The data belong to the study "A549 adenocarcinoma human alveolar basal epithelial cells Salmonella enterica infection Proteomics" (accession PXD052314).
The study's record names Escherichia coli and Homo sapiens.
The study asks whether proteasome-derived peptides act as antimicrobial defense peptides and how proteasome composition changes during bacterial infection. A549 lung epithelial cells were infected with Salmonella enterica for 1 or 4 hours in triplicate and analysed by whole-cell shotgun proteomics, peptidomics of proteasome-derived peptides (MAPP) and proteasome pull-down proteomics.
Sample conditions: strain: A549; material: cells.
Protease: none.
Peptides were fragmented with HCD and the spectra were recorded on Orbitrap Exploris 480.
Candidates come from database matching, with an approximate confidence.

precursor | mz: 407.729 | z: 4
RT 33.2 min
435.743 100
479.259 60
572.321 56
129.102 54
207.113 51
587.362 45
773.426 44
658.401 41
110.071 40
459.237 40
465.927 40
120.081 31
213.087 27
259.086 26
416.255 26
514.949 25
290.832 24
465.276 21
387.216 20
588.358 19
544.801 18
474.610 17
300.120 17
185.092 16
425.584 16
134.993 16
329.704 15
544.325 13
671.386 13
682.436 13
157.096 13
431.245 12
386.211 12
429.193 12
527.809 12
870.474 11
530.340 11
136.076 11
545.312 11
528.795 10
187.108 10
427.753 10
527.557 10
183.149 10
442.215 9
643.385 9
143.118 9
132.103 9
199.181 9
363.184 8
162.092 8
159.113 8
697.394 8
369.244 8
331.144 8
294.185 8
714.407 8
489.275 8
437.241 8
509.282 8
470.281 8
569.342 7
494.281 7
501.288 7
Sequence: KNCIIVSPDAGGAKRV - near certain
Modifications: none
Molecular formula: C69H122N22O21S
Intensity explained: 50%
Bond coverage: 8 of 15
Residues whose order the peaks leave open: K1-I4, G12-V16
Peak labels:
435.743 100 = y9++
479.259 60 = y10++
572.321 56 = b5
129.102 54 = unassigned
207.113 51 = unassigned
587.362 45 = y6
773.426 44 = y8
658.401 41 = y7
110.071 40 = unassigned
459.237 40 = b4
465.927 40 = unassigned
120.081 31 = unassigned
213.087 27 = int(PD)
259.086 26 = unassigned
416.255 26 = unassigned
514.949 25 = unassigned
290.832 24 = y9+++
465.276 21 = unassigned
387.216 20 = y8++
588.358 19 = unassigned
544.801 18 = unassigned
474.610 17 = unassigned
300.120 17 = int(SPD)
185.092 16 = int(SP)
425.584 16 = unassigned
134.993 16 = unassigned
329.704 15 = y7++
544.325 13 = a5
671.386 13 = b6
682.436 13 = unassigned
157.096 13 = int(SP-CO)
431.245 12 = a4
386.211 12 = unassigned
429.193 12 = unassigned
527.809 12 = unassigned
870.474 11 = y9
530.340 11 = y5
136.076 11 = unassigned
545.312 11 = unassigned
528.795 10 = y11++
187.108 10 = int(VS)
427.753 10 = unassigned
527.557 10 = unassigned
183.149 10 = unassigned
442.215 9 = b4-NH3
643.385 9 = unassigned
143.118 9 = unassigned
132.103 9 = unassigned
199.181 9 = unassigned
363.184 8 = unassigned
162.092 8 = unassigned
159.113 8 = int(VS-CO)
697.394 8 = unassigned
369.244 8 = unassigned
331.144 8 = int(NCI)
294.185 8 = y6++
714.407 8 = unassigned
489.275 8 = unassigned
437.241 8 = unassigned
509.282 8 = unassigned
470.281 8 = unassigned
569.342 7 = unassigned
494.281 7 = unassigned
501.288 7 = unassigned